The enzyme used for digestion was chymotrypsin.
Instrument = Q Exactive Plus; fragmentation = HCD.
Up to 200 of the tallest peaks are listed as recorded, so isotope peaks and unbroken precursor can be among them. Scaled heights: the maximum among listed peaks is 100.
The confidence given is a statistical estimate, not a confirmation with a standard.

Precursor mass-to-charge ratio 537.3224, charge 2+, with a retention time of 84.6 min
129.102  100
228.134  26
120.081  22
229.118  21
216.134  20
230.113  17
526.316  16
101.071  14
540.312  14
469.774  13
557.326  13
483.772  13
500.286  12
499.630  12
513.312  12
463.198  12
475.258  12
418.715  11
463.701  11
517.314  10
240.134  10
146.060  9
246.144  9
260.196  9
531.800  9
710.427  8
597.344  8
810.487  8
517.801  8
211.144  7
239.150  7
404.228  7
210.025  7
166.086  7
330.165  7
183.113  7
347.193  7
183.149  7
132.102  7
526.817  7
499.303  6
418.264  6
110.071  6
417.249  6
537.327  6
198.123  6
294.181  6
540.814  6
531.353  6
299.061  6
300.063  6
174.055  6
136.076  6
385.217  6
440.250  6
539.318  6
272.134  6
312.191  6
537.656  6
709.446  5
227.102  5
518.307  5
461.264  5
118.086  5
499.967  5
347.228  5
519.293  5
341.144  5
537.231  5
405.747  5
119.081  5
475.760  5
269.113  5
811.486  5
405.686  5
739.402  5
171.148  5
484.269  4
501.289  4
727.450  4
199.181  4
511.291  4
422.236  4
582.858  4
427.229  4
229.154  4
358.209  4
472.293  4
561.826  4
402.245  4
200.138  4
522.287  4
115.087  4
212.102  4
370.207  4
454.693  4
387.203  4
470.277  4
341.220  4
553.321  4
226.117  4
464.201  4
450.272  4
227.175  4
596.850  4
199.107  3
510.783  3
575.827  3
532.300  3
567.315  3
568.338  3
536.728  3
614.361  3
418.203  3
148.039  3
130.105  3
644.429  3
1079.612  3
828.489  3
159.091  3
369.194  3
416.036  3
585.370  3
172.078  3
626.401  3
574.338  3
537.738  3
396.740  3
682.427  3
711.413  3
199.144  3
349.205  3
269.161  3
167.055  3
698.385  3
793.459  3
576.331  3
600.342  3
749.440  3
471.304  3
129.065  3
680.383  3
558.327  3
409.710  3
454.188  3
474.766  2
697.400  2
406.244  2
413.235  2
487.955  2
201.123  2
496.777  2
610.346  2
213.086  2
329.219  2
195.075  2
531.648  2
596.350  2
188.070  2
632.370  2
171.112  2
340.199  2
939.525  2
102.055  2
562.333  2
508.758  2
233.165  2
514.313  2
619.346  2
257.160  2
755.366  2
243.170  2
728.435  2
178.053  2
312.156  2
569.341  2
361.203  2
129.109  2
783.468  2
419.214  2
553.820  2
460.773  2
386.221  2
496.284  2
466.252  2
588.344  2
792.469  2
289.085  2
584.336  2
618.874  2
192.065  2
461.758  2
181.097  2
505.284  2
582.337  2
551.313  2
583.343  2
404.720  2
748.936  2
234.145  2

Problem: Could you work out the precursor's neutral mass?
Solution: Computed: 1072.630 Da. Method: (m/z − 1.00728) × 2.

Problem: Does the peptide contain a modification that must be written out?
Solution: Nope.

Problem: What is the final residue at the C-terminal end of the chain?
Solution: That is valine (V).

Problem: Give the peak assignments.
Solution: 118.09 (y1+ +V) | 246.14 (y2+ +Q) | 347.19 (y3+ +T) | 557.33 (y5+ +PL) | 257.16 (b2+ +QK) | 404.23 (b3+ +F) | 517.31 (b4+ +L) | 614.36 (b5+ +P) | 727.45 (b6+ +L) | 828.49 (b7+ +T) | 228.13 (y2-H2O+) | 229.12 (y2-NH3+) | 330.17 (y3-NH3+) | 539.32 (y5-H2O+) | 239.15 (b2-H2O+) | 240.13 (b2-NH3+) | 387.20 (b3-NH3+) | 499.30 (b4-H2O+) | 500.29 (b4-NH3+) | 596.35 (b5-H2O+) | 597.34 (b5-NH3+) | 709.45 (b6-H2O+) | 710.43 (b6-NH3+) | 810.49 (b7-H2O+) | 405.75 (b7-H2O++) | 939.53 (b8-NH3+) | 469.77 (b8-H2O++) | 101.07 (a1+) | 294.18 (internal PLT-H2O) | 312.19 (internal PLT) | 358.21 (internal FLP) | 440.25 (internal PLTQ) | 120.08 (immonium F) | 406.24 (b7-H2O++ 13C) | 470.28 (b8-H2O++ 13C) | 501.29 (b4-NH3+ 13C) | 558.33 (y5+ 13C) | 811.49 (b7-H2O+ 13C)

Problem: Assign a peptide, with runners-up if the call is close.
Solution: QKFLPLTQV
Match confidence: very strong, 99%
Other possibilities: none

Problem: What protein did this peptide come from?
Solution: Dynactin subunit 5 (DCTN5, Q9BTE1), residues 174 to 182.

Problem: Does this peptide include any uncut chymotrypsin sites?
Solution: Number missed: 2, directly after F3 and L6.

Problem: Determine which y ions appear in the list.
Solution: y1, y2, y3 and y5.